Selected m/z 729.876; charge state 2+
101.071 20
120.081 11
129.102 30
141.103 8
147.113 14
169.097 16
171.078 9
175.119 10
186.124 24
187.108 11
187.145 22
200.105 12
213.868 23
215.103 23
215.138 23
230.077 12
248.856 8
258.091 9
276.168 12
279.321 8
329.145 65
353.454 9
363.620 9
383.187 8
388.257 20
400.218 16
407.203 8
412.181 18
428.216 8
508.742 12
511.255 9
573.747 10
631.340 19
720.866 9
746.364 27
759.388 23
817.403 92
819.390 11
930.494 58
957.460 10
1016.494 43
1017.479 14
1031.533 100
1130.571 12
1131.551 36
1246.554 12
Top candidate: VDNVTIADNEGALK
ID confidence: 99%
Not ruled out: none
Chemical formula: C61H103N17O24
Monoisotopic mass: 1457.7362 Da
Share of listed intensity explained: 58%
Bond coverage: 9 of 13
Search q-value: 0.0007
Specificity: one end was not made by the enzyme
Order not fixed by the main ion series: V1-D2, N9-E10, G11-L13
Identified fragments: 129.102 -> y1-H2O, 147.113 -> y1, 187.108 -> a2, 187.145 -> TI-CO internal, 215.103 -> b2, 215.138 -> TI internal, 230.077 -> DN internal, 329.145 -> b3, 388.257 -> y4, 400.218 -> a4, 428.216 -> b4, 511.255 -> b5-H2O, 631.340 -> y6, 720.866 -> p-H2O²⁺, 746.364 -> y7, 817.403 -> y8, 930.494 -> y9, 1031.533 -> y10

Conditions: Proteins were proteolysed with trypsin. Measured on Q Exactive HF (HCD).